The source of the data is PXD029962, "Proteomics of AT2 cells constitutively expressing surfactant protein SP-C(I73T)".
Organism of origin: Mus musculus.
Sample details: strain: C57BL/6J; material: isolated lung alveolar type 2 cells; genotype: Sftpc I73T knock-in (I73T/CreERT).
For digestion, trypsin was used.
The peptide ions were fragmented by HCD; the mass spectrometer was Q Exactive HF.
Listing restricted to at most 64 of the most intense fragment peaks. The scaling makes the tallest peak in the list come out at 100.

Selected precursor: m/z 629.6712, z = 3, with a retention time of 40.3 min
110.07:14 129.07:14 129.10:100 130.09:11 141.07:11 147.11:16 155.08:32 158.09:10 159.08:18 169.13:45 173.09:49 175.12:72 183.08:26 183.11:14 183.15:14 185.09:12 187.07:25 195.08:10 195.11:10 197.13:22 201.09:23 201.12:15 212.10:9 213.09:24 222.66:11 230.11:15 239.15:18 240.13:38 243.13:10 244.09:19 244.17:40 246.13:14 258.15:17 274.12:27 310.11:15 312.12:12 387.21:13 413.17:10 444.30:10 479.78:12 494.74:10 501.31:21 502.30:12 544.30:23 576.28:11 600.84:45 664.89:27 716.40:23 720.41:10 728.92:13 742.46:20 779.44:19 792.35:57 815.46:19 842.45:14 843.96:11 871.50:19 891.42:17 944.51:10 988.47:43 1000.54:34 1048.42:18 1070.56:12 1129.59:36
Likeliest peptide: EAETQKLEVTNAELRR
How sure: confident, 99%
Mods: none
Elemental formula: C78H135N25O29
Intensity explained: 29%
Taxon: Mus musculus
Precursor neutral mass: 1885.992 Da
Residues whose order the peaks leave open: E1-A2, V9-E13, L14-R15
Explained peaks: 158.09 [y1-NH3] | 173.09 [a2] | 175.12 [y1] | 183.08 [b2-H2O] | 201.09 [b2] | 222.66 [y3^2] | 312.12 [b3-H2O] | 413.17 [b4-H2O] | 444.30 [y3] | 479.78 [y8^2] | 544.30 [y9^2] | 600.84 [y10^2] | 664.89 [y11^2] | 720.41 [y12-NH3^2] | 728.92 [y12^2] | 779.44 [y13^2] | 842.45 [y7-NH3] | 843.96 [y14^2] | 1070.56 [y9-NH3]
Another precursor seems to contribute: VGIPVTDENGTR (2+, m/z 629.32): 576.28 [y5] | 792.35 [y7] | 891.42 [y8] | 988.47 [y9]